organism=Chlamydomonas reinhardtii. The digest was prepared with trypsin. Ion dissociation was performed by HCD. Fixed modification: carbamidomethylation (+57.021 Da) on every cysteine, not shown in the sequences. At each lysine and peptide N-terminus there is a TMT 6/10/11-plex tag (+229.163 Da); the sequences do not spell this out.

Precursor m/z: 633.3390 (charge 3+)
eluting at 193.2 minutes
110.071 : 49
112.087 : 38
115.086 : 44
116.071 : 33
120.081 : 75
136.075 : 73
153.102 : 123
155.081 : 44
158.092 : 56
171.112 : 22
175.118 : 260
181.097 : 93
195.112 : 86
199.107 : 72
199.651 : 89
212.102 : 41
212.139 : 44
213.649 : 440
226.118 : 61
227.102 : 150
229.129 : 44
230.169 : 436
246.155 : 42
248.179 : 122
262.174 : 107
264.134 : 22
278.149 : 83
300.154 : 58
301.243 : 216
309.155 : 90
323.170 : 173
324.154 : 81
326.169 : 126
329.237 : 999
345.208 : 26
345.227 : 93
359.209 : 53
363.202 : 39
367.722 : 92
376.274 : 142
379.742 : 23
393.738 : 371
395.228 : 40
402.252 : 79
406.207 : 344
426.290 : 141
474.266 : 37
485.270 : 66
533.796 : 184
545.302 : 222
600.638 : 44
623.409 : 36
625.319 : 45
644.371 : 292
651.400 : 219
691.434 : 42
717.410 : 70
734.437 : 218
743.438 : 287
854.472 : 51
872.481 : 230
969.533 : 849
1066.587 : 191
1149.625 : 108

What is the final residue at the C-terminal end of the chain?
That is arginine (R).

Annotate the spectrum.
{"y1": 175.118, "y2": 246.155, "y3": 345.227, "y4": 474.266, "y5": 545.302, "y6": 644.371, "y7": 743.438, "y8": 872.481, "y9": 969.533, "y9(2+)": 485.270, "y10": 1066.587, "y10(2+)": 533.796, "b1": 329.237, "b2": 426.290, "b4": 651.400, "y1-NH3": 158.092, "y2-NH3": 229.129, "y8-H2O": 854.472, "y11-H3PO4": 1149.625, "b5-H3PO4": 734.437, "a1": 301.243, "a4": 623.409, "internal VA": 171.112, "internal PP": 195.112, "internal PE-CO": 199.107, "internal PQ": 226.118, "internal PE": 227.102, "internal VAE": 300.154, "internal PPQ": 323.170, "internal PPE": 324.154, "internal PEV": 326.169, "internal PEVVAE": 625.319, "imm R-NH3": 112.087, "cleaved tag": 230.169}

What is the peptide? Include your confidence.
* VPPQT[Phospho]PPEVVAEVAR, probability 99%

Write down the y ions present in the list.
y1, y2, y3, y4, y5, y6, y7, y8, y9 and y10.

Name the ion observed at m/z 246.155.
That peak, m/z 246.155, is y2: the last 2 residues (AR), charge 1+.

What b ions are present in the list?
b1, b2 and b4.